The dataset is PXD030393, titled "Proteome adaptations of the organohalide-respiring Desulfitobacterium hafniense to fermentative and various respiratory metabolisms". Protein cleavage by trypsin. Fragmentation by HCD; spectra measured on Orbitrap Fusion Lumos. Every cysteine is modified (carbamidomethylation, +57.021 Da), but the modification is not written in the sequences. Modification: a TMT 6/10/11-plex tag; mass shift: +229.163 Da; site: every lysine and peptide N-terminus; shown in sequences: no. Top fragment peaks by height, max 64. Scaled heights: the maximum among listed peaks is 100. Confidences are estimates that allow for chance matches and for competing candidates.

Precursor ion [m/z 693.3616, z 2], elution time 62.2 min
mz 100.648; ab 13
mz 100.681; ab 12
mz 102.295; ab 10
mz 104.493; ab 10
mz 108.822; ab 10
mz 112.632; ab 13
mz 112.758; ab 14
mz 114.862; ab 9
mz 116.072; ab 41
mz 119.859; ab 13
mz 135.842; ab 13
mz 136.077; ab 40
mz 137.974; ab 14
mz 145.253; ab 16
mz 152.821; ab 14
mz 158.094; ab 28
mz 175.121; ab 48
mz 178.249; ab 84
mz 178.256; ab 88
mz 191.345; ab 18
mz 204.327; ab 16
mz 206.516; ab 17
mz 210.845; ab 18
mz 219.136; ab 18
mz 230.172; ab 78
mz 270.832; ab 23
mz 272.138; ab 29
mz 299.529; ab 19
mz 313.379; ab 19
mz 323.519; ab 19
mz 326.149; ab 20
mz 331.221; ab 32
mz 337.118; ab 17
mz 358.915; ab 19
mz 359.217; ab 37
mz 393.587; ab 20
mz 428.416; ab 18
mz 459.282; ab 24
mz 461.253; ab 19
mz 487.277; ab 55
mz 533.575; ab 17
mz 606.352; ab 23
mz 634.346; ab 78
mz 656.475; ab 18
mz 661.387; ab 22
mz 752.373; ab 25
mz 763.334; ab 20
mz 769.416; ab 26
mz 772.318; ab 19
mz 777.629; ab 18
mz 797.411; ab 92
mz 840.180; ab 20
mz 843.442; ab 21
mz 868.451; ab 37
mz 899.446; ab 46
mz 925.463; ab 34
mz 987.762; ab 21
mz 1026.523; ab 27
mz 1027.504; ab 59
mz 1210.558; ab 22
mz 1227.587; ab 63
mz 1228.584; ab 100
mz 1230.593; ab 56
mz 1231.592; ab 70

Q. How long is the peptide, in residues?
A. Peptide length = 10 residues.

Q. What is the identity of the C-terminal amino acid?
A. Arginine, written R.

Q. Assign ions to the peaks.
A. 175.12 (y(1)), 461.25 (y(4)), 752.37 (y(7)), 899.45 (y(8)), 1027.50 (y(9)), 359.22 (b(1)), 487.28 (b(2)), 634.35 (b(3)), 797.41 (b(4)), 868.45 (b(5)), 925.46 (b(6)), 1026.52 (b(7)), 158.09 (y(1)-NH3), 272.14 (y(2)-NH3), 331.22 (a(1)), 459.28 (a(2)), 606.35 (a(3)), 769.42 (a(4)), 136.08 (imm Y), 230.17 (cleaved tag)

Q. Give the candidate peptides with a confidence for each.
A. EQFYAGTANR, probability 99%

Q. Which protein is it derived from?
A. tRNA-dihydrouridine synthase (Dhaf_0161, B8FZE6), residues 174 to 183.

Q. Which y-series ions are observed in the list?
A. y1, y4, y7, y8 and y9.